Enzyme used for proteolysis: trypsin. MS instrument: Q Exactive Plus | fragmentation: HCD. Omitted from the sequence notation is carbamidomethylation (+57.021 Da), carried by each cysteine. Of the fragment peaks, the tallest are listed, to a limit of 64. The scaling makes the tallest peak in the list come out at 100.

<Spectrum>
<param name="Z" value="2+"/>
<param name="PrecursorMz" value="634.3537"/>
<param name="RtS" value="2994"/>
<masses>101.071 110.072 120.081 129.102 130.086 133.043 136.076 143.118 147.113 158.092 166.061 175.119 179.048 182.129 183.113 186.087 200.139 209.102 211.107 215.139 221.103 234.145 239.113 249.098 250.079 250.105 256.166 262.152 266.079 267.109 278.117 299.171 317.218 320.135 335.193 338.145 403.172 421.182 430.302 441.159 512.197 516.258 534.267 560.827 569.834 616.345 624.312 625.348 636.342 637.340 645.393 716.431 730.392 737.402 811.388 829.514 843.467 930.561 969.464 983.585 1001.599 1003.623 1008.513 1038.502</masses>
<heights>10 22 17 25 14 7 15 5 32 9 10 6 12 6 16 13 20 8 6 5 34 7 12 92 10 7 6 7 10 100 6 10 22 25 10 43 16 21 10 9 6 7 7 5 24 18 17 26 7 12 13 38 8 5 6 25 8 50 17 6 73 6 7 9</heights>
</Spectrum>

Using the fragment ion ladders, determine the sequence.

The neutral mass is 1266.693 Da for the 2+ precursor at m/z 634.3537.

y ladder (C-terminus first), start = water + proton (19.018):
y1 147.113: +128.095 = K
y3 317.218: +170.105 = a mass that would fit A + V, or G + L/I
y4 430.302: +113.084 = L/I
y6 645.393: +215.091 = a mass that would fit N + T, or Q + S
y7 716.431: +71.038 = A
y8 829.514: +113.083 = L/I
y9 930.561: +101.047 = T
y10 1001.599: +71.038 = A
MH+ - last y ion: 266.10 = a mass that would fit E + H

b ions, from the N-terminus, starting at a proton (1.007):
b2 267.109: +266.102 = a mass that would fit E + H
b3 338.145: +71.036 = A
b? 1008.513: +670.368 = a gap that this step does not resolve
Beyond the last b ion, up to the whole peptide (MH+, less water): 241.18 = a mass that would fit K + L/I

Joining the ladders at b 1008.513 and y 317.218: 57.02 = G
Joining the ladders at b 1008.513 and y 147.113: 113.08 = L/I

From these steps alone: [266.102]ATLA[215.091]LGLK. L stands for leucine or isoleucine, which have the same mass.

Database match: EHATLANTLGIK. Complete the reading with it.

The gap of 266.102 is EH, calculated 266.102.
The gap of 215.091 is NT, calculated 215.091.
Peptide mass: 1266.693 Da (calculated).

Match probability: 99%
Fragment annotation:
m/z 147.113: y1
m/z 317.218: y3
m/z 430.302: y4
m/z 645.393: y6
m/z 716.431: y7
m/z 829.514: y8
m/z 930.561: y9
m/z 1001.599: y10
m/z 569.834: y11++
m/z 267.109: b2
m/z 338.145: b3
m/z 1008.513: b10
m/z 129.102: y1-H2O
m/z 130.086: y1-NH3
m/z 983.585: y10-H2O
m/z 560.827: y11-H2O++
m/z 249.098: b2-H2O
m/z 320.135: b3-H2O
m/z 421.182: b4-H2O
m/z 534.267: b5-H2O
m/z 239.113: a2
m/z 625.348: parent-H2O++
m/z 158.092: internal AN-CO
m/z 186.087: internal AN
m/z 209.102: internal HA
m/z 215.139: internal TL
m/z 299.171: internal LAN
m/z 110.072: imm(H)